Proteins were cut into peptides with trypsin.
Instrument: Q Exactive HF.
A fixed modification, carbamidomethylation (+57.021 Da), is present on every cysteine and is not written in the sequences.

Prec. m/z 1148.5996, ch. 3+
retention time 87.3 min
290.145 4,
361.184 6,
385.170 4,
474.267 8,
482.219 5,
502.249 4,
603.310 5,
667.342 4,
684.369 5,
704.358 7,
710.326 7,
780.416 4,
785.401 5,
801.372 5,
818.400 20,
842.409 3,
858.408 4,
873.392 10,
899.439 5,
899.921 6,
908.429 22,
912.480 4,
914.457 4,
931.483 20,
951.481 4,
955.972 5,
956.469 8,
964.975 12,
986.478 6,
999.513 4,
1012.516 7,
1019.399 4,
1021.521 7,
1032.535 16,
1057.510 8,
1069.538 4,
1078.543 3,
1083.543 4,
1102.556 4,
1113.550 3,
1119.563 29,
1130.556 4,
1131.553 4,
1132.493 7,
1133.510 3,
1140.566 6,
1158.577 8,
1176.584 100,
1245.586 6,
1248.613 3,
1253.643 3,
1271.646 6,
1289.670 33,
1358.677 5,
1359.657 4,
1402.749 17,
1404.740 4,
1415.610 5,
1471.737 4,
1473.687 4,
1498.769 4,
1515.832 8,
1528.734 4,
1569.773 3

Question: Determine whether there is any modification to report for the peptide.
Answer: No, none.

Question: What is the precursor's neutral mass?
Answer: A neutral mass of 3442.777 Da follows from (m/z − 1.00728) × 3.

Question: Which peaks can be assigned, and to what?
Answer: y2 +DR (290.145); y3 +A (361.184); y4 +L (474.267); y5 +E (603.310); y6 +T (704.358); y7 +N (818.400); y8 +L (931.483); y9 +T (1032.535); y10 +S (1119.563); y11 +G (1176.584); y12 +L (1289.670); y13 +L (1402.749); y14 +L (1515.832); b6 (684.369); b8 +LD (912.480); b9 +S (999.513); b10 +N (1113.550); b13 +KQE (1498.769); b14 +A (1569.773); b14++ (785.401); b16++ +MD (908.429); b17++ +I (964.975); b18++ +L (1021.521); y7-NH3 (801.372); y8-NH3 (914.457); y11-H2O (1158.577); y12-H2O (1271.646); b6-NH3 (667.342); b7-NH3 (780.416); b15-NH3++ (842.409); b16-NH3++ (899.921); b17-H2O++ (955.972); b17-NH3++ (956.469); b18-H2O++ (1012.516); b19-NH3++ (1069.538)

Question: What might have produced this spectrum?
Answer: TIQNNLLDSNKQEAMDILLLGSTLNTELADR (confidence 99%)

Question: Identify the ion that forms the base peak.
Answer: Peak m/z 1176.584 -> y11: the last 11 residues (GSTLNTELADR), charge 1+.